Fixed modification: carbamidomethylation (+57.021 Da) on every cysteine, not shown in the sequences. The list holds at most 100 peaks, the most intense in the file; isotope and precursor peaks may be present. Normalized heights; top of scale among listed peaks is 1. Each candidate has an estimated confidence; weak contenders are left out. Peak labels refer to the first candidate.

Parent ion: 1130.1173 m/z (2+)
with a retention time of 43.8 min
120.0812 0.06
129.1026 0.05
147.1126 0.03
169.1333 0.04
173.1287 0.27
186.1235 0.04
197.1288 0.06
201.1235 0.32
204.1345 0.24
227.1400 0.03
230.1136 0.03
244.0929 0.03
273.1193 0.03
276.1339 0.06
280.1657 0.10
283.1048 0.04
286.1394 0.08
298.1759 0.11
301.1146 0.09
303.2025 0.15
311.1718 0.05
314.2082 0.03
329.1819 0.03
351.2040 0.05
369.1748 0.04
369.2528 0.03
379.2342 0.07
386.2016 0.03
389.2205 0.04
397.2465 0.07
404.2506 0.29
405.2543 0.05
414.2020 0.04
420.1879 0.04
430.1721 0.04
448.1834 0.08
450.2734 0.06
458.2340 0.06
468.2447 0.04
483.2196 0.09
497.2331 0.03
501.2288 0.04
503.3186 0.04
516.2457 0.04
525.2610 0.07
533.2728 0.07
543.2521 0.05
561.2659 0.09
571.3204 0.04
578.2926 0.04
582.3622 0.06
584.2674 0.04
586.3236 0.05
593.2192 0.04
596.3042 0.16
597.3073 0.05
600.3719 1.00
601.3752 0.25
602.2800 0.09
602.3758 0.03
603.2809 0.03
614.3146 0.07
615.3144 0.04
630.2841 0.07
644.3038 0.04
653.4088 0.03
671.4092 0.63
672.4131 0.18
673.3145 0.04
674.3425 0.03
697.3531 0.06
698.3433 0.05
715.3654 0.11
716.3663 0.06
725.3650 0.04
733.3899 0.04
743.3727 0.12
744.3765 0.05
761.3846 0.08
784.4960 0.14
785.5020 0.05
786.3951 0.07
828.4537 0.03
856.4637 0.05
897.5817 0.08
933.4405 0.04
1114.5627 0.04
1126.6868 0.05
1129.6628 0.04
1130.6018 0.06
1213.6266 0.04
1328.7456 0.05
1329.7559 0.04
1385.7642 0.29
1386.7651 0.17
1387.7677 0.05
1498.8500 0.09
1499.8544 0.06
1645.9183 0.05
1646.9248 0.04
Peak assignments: y(6) (600.3719) | y(7) (671.4092) | b(2) (201.1235) | y(4) (404.2506) | y(14) (1385.7642) | a(2) (173.1287) | y(6) isotope (601.3752) | y(2) (204.1345) | y(7) isotope (672.4131) | y(14) isotope (1386.7651) | b(7)-H2O (596.3042) | y(3) (303.2025) | y(8) (784.4960) | b(8)-H2O (743.3727) | int PVT (298.1759) | int PVT-H2O (280.1657) | int GDGA (301.1146) | y(15) (1498.8500) | y(9) (897.5817) | b(8) (761.3846) | int IGD (286.1394) | b(7) (614.3146) | int PVTV (397.2465) | imm. F (120.0812) | y(15) isotope (1499.8544) | int GAF (276.1339) | y(6)-H2O (582.3622) | int PV (197.1288) | y(4) isotope (405.2543) | y(11) (1126.6868) | y(1)-H2O (129.1026) | b(8)-H2O isotope (744.3765) | b(9)-H2O (856.4637) | y(8) isotope (785.5020) | y(13) (1328.7456) | a(7) (586.3236) | y(14) 2nd isotope (1387.7677) | b(7)-H2O isotope (597.3073) | y(16) (1645.9183) | y(2)-H2O (186.1235) | int GAFI (389.2205) | y(16) isotope (1646.9248) | b(5)-H2O (468.2447) | int PV-CO (169.1333) | a(8) (733.3899) | y(5) (503.3186) | y(13) isotope (1329.7559) | b(7) isotope (615.3144) | int TQ (230.1136) | b(3) (314.2082) | y(1) (147.1126) | int DGA (244.0929) | y(6) 2nd isotope (602.3758)
Peptide call: TVIGDGAFIGSDTQLIAPVTVGK
Chance of being right: 0.99
Mods: none | Formula: C101H167N25O33 | Calculated mass: 2258.2158 Da | Mass error: +1.9 ppm | Share of listed intensity explained: 73% | Bond coverage: 16 of 22 | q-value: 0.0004

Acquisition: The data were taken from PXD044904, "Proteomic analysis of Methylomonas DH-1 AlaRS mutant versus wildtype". This sample is of Methylomonas sp. origin. Experimental condition: strain: DH-1; material: cells; medium: nitrate mineral salts medium with 20% methane. Proteolysis was carried out with trypsin. Fragmentation: HCD; instrument: Q Exactive Plus.